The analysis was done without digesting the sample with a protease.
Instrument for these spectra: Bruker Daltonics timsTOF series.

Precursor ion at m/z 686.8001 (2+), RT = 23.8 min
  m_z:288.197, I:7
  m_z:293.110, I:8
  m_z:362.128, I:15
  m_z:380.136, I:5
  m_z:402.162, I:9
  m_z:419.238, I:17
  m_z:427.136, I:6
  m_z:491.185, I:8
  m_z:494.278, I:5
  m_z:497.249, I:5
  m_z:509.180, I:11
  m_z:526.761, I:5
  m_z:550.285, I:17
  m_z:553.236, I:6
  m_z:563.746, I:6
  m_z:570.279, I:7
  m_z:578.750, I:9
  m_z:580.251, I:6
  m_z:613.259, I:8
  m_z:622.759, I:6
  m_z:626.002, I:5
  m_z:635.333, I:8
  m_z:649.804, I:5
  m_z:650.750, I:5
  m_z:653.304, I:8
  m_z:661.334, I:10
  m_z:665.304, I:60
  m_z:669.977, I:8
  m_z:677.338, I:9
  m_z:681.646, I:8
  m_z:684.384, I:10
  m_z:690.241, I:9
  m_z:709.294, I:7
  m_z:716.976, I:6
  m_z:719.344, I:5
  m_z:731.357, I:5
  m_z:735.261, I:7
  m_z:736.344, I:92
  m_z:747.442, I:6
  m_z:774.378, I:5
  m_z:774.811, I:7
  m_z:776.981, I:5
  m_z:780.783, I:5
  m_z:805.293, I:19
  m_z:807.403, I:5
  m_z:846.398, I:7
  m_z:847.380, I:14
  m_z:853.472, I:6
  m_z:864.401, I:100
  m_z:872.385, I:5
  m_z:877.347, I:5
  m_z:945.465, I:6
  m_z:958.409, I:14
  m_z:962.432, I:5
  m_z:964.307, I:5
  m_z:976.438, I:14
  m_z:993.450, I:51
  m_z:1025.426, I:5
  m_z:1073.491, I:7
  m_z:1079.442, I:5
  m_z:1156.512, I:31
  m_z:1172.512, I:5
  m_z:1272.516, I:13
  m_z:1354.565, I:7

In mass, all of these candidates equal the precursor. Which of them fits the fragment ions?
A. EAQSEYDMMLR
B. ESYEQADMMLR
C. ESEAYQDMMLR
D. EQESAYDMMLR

Answer: B (ESYEQADMMLR). Match counts for b and y ions: 5 for A, 11 for B, 6 for C and 4 for D.

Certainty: 90%
Fragment assignments:
ion	m/z
y7+	864.401
y6+	736.344
y5+	665.304
y8+	993.450
y9+	1156.512
b7-H2O+	805.293
y4+	550.285
y3+	419.238
b3-H2O+	362.128
y7-NH3+	847.380
y8-NH3+	976.438
b4+	509.180
b6-H2O+	690.241
y9++	578.750
b4-H2O+	491.185
y10-H2O++	613.259
int YE	293.110
y7-H2O+	846.398
y2+	288.197
b3+	380.136
y6-NH3+	719.344